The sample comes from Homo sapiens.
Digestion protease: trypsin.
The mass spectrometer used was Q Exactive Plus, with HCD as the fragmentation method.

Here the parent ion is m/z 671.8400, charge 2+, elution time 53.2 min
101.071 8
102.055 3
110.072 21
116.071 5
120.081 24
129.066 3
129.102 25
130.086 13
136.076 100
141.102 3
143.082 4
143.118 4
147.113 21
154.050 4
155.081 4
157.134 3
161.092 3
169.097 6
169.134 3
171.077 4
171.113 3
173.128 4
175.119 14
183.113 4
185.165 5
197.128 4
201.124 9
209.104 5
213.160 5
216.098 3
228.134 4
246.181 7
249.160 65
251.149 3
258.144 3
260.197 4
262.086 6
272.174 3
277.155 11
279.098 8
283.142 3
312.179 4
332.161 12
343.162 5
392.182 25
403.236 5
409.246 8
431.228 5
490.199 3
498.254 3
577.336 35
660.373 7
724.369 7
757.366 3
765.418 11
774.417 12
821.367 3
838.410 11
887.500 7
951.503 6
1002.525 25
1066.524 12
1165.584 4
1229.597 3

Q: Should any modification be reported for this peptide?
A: Yes. Reportable: oxidation on M6.

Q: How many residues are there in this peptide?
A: Residue count: 11.

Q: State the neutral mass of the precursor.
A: Subtract 1.00728 from the m/z and multiply the result by 2: 1341.665 Da.

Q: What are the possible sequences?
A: LYDLNM(+15.99)PAYVK
Probability correct: 99%
Runners-up: none found

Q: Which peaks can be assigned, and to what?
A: 147.113 (y1), 246.181 (y2), 409.246 (y3), 577.336 (y5), 724.369 (y6), 838.410 (y7), 951.503 (y8), 1066.524 (y9), 1229.597 (y10), 277.155 (b2), 392.182 (b3), 129.102 (y1-H2O), 130.086 (y1-NH3), 660.373 (y6-CH4SO), 774.417 (y7-CH4SO), 887.500 (y8-CH4SO), 1002.525 (y9-CH4SO), 1165.584 (y10-CH4SO), 249.160 (a2), 141.102 (int. PA-CO), 169.097 (int. PA), 228.134 (int. LN), 262.086 (int. NM(+15.99)), 279.098 (int. YD), 332.161 (int. PAY), 343.162 (int. DLN), 431.228 (int. PAYV), 490.199 (int. DLNM(+15.99)), 136.076 (imm Y)

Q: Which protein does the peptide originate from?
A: SH2/SH3 adapter protein NCK1 (NCK1, P16333), residues 104 to 114.

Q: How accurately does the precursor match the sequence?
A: Calculated m/z: 671.8392; error: +1.2 ppm.